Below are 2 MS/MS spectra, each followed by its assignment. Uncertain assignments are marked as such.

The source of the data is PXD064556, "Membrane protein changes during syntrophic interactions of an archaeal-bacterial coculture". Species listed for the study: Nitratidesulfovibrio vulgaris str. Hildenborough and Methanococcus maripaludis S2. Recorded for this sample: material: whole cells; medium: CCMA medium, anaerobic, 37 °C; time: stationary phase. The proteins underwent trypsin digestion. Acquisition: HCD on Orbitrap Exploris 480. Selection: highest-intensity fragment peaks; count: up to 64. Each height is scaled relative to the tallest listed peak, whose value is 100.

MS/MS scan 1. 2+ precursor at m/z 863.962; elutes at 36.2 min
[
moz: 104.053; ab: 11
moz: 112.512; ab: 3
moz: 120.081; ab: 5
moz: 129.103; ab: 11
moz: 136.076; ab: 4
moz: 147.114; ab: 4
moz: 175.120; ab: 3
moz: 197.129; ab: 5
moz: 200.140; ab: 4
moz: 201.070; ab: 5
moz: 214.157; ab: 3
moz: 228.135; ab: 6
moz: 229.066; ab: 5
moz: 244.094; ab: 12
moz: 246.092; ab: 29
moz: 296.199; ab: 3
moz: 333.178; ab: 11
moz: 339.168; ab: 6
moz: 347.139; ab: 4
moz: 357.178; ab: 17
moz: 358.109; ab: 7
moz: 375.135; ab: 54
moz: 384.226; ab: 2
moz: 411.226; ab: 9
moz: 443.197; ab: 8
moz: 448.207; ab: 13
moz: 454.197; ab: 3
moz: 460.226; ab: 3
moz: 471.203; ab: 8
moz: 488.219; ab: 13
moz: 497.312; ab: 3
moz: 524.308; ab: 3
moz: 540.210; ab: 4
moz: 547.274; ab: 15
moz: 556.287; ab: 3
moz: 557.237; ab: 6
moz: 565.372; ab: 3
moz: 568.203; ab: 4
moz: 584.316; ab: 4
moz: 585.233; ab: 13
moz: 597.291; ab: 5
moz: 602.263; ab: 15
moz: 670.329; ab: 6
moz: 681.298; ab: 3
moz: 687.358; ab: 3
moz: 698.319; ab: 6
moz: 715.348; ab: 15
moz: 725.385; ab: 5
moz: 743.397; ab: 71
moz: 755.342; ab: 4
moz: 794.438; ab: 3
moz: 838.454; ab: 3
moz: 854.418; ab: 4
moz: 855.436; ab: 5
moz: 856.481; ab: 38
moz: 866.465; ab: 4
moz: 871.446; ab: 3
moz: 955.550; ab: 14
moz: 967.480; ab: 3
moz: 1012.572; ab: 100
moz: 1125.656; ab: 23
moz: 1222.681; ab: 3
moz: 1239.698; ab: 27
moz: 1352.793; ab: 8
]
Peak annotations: 104.053 M immonium, 129.103 y1-H2O, 147.114 y1, 197.129 internal-PV, 200.140 internal-LN-CO, 228.135 internal-LN, 229.066 b2-NH3, 244.094 internal-NE, 246.092 b2, 296.199 internal-PVV, 333.178 y3, 339.168 internal-NEL-H2O, 347.139 a3, 357.178 internal-NEL, 358.109 b3-NH3, 375.135 b3, 384.226 internal-NIGV, 411.226 internal-PVVD, 448.207 y4, 460.226 a4, 488.219 b4, 547.274 y5, 585.233 b5-NH3, 597.291 internal-PVVDGE, 602.263 b5, 698.319 b6-NH3, 715.348 b6, 725.385 y7-H2O, 743.397 y7, 755.342 b7-NH3, 854.418 b8-NH3, 856.481 y8, 871.446 b8, 955.550 y9, 1012.572 y10, 1125.656 y11, 1222.681 y12-NH3, 1239.698 y12, 1352.793 y13
Top hit: MNELNIGVLPVVDGEK
ID confidence: low
Alternative assignments: MNELNIGVIPVVDGEK (low)
The I/L forms fit the peaks equally well.

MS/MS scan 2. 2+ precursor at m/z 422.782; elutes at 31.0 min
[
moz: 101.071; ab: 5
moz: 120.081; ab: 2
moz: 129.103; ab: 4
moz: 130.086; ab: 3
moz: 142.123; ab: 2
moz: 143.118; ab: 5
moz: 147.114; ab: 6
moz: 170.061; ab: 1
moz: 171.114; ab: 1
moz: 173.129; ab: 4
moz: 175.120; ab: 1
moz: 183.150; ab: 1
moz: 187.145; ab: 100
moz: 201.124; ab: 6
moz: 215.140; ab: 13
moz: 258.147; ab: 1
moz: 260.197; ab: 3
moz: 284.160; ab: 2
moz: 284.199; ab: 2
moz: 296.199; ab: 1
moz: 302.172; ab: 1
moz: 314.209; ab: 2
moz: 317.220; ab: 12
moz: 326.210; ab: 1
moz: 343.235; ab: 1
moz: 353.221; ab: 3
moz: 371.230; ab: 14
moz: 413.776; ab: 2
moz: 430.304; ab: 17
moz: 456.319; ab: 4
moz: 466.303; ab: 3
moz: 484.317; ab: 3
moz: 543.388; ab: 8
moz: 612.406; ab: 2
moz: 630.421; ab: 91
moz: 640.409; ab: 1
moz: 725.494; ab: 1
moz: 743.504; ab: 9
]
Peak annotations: 129.103 y1-H2O, 130.086 y1-NH3, 143.118 internal-LG-CO, 147.114 y1, 171.114 internal-LG, 173.129 internal-LS-CO, 187.145 a2, 201.124 internal-LS, 215.140 b2, 260.197 y2, 284.160 b3-H2O, 284.199 internal-ILG, 296.199 internal-LSI-H2O, 302.172 b3, 314.209 internal-LSI, 317.220 y3, 371.230 internal-SILG, 413.776 parent-H2O(2+), 430.304 y4, 543.388 y5, 612.406 y6-H2O, 630.421 y6, 725.494 y7-H2O, 743.504 y7
Top hit: TLSILGIK
ID confidence: low
Alternative assignments: TLSILGLK (low)
The I/L forms fit the peaks equally well.